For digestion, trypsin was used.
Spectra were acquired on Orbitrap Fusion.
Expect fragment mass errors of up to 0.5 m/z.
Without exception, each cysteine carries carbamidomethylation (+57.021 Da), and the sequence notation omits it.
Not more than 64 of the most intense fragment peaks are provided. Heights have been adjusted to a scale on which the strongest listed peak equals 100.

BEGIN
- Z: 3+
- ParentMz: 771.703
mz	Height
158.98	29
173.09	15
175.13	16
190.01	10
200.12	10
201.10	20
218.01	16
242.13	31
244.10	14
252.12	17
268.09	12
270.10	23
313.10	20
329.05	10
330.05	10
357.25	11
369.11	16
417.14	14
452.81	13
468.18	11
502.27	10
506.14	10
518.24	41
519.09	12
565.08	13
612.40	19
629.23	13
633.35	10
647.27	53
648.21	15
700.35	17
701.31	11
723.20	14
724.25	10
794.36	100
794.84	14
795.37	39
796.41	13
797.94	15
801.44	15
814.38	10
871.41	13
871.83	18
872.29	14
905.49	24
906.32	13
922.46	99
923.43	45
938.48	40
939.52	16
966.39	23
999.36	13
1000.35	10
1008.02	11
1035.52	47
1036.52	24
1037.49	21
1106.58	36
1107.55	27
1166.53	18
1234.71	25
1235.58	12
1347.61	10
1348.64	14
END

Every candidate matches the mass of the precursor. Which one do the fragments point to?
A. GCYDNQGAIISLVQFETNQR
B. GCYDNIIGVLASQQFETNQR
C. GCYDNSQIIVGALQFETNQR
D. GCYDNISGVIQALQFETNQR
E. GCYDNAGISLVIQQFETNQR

Final answer: D, GCYDNISGVIQALQFETNQR. Matched b and y ions per candidate: 9 for A, 9 for B, 10 for C, 15 for D and 8 for E.

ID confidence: high
Assignments: 175.13 (y1 +R); 417.14 (y3 +NQ); 518.24 (y4 +T); 647.27 (y5 +E); 794.36 (y6 +F); 922.46 (y7 +Q); 1035.52 (y8 +L); 1106.58 (y9 +A); 1234.71 (y10 +Q); 1347.61 (y11 +I); 218.01 (b2 +GC); 723.20 (b6); 966.39 (b9 +SGV); 190.01 (a2); 468.18 (a4); 519.09 (y4 13C); 648.21 (y5 13C); 923.43 (y7 13C); 1036.52 (y8 13C); 1107.55 (y9 13C); 1235.58 (y10 13C)